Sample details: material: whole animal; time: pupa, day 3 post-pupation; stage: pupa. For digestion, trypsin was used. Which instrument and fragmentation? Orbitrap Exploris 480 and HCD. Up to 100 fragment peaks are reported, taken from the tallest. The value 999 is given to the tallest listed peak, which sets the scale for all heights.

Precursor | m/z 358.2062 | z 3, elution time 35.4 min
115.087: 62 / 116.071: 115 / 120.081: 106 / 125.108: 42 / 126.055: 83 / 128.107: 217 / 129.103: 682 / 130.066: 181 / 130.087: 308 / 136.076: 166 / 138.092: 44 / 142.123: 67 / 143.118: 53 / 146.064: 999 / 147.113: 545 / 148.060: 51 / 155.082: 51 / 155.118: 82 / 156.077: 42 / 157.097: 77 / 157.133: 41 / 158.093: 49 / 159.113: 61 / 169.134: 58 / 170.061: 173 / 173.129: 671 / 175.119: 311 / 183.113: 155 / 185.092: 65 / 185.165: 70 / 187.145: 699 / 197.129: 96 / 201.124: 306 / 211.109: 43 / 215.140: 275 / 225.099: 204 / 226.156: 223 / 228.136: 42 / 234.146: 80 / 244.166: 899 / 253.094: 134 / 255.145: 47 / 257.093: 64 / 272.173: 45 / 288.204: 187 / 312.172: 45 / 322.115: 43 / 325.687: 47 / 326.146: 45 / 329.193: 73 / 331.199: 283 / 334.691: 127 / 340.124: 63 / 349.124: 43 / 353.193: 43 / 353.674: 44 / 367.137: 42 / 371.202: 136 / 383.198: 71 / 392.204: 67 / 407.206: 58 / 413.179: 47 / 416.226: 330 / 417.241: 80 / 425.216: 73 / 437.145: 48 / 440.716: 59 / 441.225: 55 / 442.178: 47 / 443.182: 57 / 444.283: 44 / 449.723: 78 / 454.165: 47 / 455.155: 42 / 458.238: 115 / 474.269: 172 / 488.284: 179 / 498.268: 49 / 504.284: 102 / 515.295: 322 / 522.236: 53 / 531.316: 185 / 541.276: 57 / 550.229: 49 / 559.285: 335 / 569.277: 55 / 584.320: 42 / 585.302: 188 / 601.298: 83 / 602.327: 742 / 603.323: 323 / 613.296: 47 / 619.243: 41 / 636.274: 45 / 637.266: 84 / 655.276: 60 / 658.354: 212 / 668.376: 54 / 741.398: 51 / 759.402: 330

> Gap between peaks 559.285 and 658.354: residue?
With a residue mass of 99.068, valine (V) matches the gap of 99.069.

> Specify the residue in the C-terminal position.
It is lysine (K).

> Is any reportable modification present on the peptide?
No reportable modification.

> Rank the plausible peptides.
VTLTVTSHSK - near certain

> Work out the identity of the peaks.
{"y1-H2O": 129.103, "y1-NH3": 130.087, "y1": 147.113, "a2": 173.129, "b2-H2O": 183.113, "b2": 201.124, "y2": 234.146, "internal TSH": 326.146, "y3-H2O": 353.193, "y3": 371.202, "internal TSHS": 413.179, "internal VTSH": 425.216, "y4": 458.238, "y5-H2O": 541.276, "y5": 559.285, "y6": 658.354, "y7-H2O": 741.398, "y7": 759.402}